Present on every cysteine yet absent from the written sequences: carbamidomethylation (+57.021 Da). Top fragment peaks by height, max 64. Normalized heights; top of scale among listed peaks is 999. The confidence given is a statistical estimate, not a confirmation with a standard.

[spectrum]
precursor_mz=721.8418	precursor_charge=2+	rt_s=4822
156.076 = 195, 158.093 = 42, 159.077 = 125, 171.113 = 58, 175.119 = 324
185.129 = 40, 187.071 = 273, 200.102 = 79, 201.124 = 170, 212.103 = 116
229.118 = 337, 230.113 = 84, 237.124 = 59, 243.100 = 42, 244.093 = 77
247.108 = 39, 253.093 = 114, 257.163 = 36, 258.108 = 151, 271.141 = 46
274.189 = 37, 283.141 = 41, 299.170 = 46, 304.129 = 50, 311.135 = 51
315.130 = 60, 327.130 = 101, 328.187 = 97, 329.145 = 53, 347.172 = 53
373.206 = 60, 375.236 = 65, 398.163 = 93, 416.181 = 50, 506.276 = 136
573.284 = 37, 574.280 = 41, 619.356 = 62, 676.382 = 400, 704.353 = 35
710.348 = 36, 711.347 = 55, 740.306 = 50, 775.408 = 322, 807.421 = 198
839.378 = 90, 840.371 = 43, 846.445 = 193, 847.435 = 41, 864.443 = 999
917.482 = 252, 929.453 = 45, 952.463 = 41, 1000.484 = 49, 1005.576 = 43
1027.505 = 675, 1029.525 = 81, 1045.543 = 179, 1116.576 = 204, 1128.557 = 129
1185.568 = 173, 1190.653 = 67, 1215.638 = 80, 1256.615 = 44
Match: ADAGTYGMGIMTVR (confident, 99%)
Modifications: none | Molecular formula: C60H99N17O20S2 | Monoisotopic mass: 1441.6694 Da | Precursor error: -0.2 ppm | Intensity explained: 55% | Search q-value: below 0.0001 | From protein: Glutamate-cysteine ligase (gshA, Q1LRU8) | Species: Cupriavidus metallidurans | Neutral mass: 1441.669 Da | Order taken from the database: A1-D2
Peak assignments:
y1-NH3	158.09
a2	159.08
int. GI	171.11
y1	175.12
b2	187.07
int. TV	201.12
a3	230.11
int. DAG	244.09
y2-NH3	257.16
b3	258.11
y2	274.19
b4	315.13
y3	375.24
b5-H2O	398.16
b5	416.18
y4	506.28
y5	619.36
y6	676.38
y7	807.42
y8	864.44
y9	1027.51
y10	1128.56
y11	1185.57
y12	1256.62
Another precursor seems to contribute: VEVAQAAPQLFDR, charge 2, m/z 722.38; its peaks: b2 229.12, b3 328.19, y6 775.41, y7 846.45, y8 917.48, y9 1045.54, y10 1116.58

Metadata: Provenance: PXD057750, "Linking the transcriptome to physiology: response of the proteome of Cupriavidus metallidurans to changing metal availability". Origin (species): Cupriavidus metallidurans CH34. Protein digestion was performed with trypsin. Setup: Orbitrap Exploris 480, HCD.